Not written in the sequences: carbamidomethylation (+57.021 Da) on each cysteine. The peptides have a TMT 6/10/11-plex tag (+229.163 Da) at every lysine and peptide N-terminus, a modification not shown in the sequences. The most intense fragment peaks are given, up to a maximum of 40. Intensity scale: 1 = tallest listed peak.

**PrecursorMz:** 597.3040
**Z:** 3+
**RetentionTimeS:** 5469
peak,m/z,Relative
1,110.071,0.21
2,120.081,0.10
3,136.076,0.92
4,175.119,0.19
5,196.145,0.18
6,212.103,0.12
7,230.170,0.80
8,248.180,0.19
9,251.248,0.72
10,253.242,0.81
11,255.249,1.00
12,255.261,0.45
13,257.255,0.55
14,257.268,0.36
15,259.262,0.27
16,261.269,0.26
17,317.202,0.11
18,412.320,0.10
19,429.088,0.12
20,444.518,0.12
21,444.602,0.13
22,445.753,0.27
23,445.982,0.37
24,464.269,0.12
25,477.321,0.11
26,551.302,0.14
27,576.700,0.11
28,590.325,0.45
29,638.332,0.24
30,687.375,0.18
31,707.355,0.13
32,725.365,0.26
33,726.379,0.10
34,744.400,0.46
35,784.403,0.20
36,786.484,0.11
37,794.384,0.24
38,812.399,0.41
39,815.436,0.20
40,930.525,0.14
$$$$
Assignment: SFSSSSYAGPGGITSR
Estimated confidence: secure
Formula: C74[13C]4H121N20[15N]O27 | Calculated mass: 1788.8845 Da | Bond coverage: 11 of 15 | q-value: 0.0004 | Neutral mass: 1788.890 Da | Order not fixed by the main ion series: G11-S15
Ions assigned:
120.081	immonium F
136.076	immonium Y
175.119	y1
212.103	int. GPG
230.170	cleaved tag
317.202	b1
464.269	b2
551.302	b3
590.325	y6
638.332	b4
687.375	y7
707.355	b5-H2O
725.365	b5
744.400	y8
784.403	a6
794.384	b6-H2O
812.399	b6
815.436	y9

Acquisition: Sampled organism(s): Cyprinodon variegatus. Sample details: run type: fraction series; material: liver; sex: male; TMT mix: 5 ethinyl estradiol 100 ng/L pools and 5 solvent control (DMSO) pools; time: 7 days exposure. Cleaved with trypsin. Instrument = LTQ Orbitrap Elite.